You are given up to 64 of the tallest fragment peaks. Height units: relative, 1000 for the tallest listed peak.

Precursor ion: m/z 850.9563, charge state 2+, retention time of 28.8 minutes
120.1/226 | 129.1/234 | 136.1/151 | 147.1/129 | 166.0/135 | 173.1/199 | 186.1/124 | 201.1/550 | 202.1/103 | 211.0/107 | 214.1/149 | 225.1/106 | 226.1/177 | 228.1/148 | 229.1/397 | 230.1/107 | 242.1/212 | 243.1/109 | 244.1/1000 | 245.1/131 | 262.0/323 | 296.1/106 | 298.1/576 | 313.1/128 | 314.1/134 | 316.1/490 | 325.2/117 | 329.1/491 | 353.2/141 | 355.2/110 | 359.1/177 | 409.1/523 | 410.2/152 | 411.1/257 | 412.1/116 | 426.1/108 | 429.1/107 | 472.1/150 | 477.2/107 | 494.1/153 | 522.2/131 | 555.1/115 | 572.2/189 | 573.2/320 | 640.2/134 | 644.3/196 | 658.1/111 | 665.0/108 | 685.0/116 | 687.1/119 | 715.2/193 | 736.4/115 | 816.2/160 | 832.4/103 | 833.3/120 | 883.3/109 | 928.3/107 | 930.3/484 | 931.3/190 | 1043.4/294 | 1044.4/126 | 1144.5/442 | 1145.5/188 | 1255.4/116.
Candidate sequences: {"DLSLQTLNTAATLDPK": 0.99}
Modified residues: none | Chemical formula: C73H125N19O27 | Calculated monoisotopic mass: 1699.8992 Da | Precursor error: -0.7 ppm | Bond coverage: 14 of 15 | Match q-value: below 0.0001 | From protein: Cell division cycle protein 27 homolog (Cdc27, Q9VS37) | Residues: 764-779 | Species: Drosophila melanogaster | Observed mass: 1699.898 Da | Stretches of unproven order: D1-L2
Fragment ions: 147.1 (y(1)), 201.1 (a(2)), 211.0 (b(2)-H2O), 229.1 (b(2)), 244.1 (y(2)), 298.1 (b(3)-H2O), 316.1 (b(3)), 359.1 (y(3)), 409.1 (y(8)²⁺), 411.1 (b(4)-H2O), 429.1 (b(4)), 472.1 (y(4)), 522.2 (y(10)²⁺), 555.1 (y(5)-H2O), 573.2 (y(5)), 640.2 (b(6)-H2O), 644.3 (y(6)), 658.1 (b(6)), 715.2 (y(7)), 816.2 (y(8)), 930.3 (y(9)), 931.3 (y(9) M+1), 1043.4 (y(10)), 1044.4 (y(10) M+1), 1144.5 (y(11)), 1145.5 (y(11) M+1), 1255.4 (y(12)-NH3)

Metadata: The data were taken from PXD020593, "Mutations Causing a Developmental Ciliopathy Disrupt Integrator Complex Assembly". Species in the dataset: Drosophila melanogaster and Homo sapiens. Experimental condition: strain: S2. Proteolytic enzyme: trypsin. Data acquired on Orbitrap Fusion. Fragments were measured at unit resolution, so match them within 0.5 m/z.